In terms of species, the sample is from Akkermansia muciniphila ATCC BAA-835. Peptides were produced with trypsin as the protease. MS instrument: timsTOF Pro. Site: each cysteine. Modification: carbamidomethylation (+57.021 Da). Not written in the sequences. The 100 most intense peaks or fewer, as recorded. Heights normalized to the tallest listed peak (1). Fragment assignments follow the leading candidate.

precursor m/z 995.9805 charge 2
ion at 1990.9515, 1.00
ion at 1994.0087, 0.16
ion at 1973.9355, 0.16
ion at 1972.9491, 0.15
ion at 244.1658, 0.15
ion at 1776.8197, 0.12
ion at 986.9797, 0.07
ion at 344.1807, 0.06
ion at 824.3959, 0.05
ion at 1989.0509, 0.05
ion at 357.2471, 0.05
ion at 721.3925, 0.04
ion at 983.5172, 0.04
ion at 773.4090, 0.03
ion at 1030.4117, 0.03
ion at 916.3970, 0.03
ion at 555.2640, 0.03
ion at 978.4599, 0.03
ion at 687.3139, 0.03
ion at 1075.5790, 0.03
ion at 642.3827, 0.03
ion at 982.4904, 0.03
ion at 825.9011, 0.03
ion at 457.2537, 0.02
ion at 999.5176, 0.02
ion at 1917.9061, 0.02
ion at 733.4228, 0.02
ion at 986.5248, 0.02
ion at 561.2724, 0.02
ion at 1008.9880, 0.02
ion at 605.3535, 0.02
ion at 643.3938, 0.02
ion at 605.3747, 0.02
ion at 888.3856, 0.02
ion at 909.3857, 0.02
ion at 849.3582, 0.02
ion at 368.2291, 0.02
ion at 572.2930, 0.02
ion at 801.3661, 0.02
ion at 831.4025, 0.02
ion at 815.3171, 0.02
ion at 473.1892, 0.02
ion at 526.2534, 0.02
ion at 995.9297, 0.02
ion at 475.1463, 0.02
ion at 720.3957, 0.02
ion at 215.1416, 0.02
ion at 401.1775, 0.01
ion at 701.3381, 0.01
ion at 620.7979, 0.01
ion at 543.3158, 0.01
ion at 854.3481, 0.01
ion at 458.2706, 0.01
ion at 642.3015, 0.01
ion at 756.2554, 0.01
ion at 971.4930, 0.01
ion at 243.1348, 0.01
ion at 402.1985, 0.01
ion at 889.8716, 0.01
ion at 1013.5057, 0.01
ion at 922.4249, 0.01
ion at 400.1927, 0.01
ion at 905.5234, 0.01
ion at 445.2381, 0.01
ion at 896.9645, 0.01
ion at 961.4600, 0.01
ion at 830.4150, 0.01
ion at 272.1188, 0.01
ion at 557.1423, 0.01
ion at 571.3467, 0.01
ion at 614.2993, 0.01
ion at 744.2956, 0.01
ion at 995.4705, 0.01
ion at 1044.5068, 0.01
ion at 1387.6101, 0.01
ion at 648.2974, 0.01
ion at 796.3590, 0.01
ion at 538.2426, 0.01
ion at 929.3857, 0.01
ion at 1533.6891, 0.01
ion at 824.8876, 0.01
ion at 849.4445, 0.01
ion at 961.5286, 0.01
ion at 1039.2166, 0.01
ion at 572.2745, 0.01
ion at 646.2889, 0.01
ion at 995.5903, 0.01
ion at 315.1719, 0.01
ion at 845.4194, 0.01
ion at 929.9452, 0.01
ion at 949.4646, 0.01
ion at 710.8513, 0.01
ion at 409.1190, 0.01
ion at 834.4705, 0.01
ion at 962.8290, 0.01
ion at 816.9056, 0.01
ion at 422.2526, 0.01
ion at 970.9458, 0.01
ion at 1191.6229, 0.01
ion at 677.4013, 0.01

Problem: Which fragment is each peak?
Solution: b2 at 215.1416; y2 at 244.1658; b3 at 344.1807; y3 at 357.2471; ELDD internal at 473.1892; b5 at 572.2930; y5 at 605.3747; b6 at 687.3139; y12-H2O(2+) at 701.3381; y6 at 720.3957; b7 at 801.3661; y14(2+) at 824.3959; b8 at 916.3970; y8 at 961.5286; parent-H2O(2+) at 986.9797; y9 at 1075.5790; y15 at 1776.8197; parent at 1990.9515

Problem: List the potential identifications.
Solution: TLELDDNDNLQDTFIPK (0.99)

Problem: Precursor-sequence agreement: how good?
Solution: Using the theoretical m/z of 995.9838, one obtains an error of -3.3 ppm.

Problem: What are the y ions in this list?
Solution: y2, y3, y5, y6, y8, y9, y14 and y15.

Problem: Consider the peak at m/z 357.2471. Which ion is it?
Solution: m/z 357.2471 is due to y3, that is, the last 3 residues (IPK), charge 1+.